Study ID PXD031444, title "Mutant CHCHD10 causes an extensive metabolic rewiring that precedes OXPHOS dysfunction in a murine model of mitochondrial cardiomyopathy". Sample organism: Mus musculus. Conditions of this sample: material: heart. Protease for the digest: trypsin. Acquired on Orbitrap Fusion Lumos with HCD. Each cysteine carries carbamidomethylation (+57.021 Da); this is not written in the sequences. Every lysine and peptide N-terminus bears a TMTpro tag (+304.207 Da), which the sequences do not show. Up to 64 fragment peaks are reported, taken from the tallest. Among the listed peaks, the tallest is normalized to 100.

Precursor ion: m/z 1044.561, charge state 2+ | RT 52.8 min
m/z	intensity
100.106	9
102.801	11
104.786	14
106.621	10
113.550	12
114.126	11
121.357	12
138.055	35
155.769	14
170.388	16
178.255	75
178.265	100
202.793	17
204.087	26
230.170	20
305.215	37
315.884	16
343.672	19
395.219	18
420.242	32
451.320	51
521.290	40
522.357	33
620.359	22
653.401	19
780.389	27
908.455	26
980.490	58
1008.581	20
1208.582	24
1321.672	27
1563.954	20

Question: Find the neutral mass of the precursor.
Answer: Evaluating 2 × (m/z − 1.00728) gives 2087.107 Da.

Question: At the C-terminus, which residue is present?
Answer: K (lysine).

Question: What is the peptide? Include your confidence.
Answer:
1. DTVCAGATGAINMAK (99%)

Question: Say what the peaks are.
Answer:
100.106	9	?
102.801	11	?
104.786	14	?
106.621	10	?
113.550	12	?
114.126	11	?
121.357	12	?
138.055	35	?
155.769	14	?
170.388	16	?
178.255	75	?
178.265	100	?
202.793	17	?
204.087	26	?
230.170	20	?
305.215	37	whole tag
315.884	16	?
343.672	19	?
395.219	18	?
420.242	32	b_1
451.320	51	y_1
521.290	40	b_2
522.357	33	y_2
620.359	22	b_3
653.401	19	y_3
780.389	27	b_4
908.455	26	b_6
980.490	58	?
1008.581	20	y_7
1208.582	24	b_10
1321.672	27	b_11
1563.954	20	?

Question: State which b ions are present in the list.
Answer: b1, b2, b3, b4, b6, b10 and b11.

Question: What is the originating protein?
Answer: Perilipin-4 (Plin4, O88492), residues 693 to 707.

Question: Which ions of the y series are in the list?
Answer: y1, y2, y3 and y7.